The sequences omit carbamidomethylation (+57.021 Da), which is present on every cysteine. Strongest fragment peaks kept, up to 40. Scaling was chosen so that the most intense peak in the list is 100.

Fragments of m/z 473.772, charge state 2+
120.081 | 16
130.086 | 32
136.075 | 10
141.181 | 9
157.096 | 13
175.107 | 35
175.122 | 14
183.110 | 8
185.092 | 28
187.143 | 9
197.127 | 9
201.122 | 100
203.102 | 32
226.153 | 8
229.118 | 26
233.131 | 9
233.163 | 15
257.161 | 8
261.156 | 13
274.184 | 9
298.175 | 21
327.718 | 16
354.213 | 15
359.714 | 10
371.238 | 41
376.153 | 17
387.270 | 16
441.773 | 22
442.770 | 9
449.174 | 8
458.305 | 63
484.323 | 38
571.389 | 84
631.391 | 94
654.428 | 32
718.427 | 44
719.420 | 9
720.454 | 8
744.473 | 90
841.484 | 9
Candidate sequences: {"DLM(ox)LALVR": "firm, 99%"}
Modifications: oxidation on M3 | Chemical formula: C41H75N11O12S | Calculated mass: 945.5317 Da | Intensity explained: 44% | Bond coverage: 6 of 7 | Residues the ladder does not order: D1-L2
Interpreted peaks: 175.122 -> y1 | 201.122 -> a2 | 229.118 -> b2 | 257.161 -> y2-NH3 | 274.184 -> y2 | 327.718 -> y6-CH4SO²⁺ | 359.714 -> y6²⁺ | 376.153 -> b3 | 387.270 -> y3 | 441.773 -> prec-CH4SO²⁺ | 458.305 -> y4 | 571.389 -> y5 | 654.428 -> y6-CH4SO | 718.427 -> y6

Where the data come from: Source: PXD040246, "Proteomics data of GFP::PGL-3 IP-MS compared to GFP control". Material from Caenorhabditis elegans was analysed. Recorded for this sample: material: embryos; treatment: heat stress (26 °C); extract: GFP-Trap immunoprecipitation. Proteolysis was carried out with trypsin. For these measurements the instrument was Orbitrap Exploris 480 and fragmentation was done by HCD.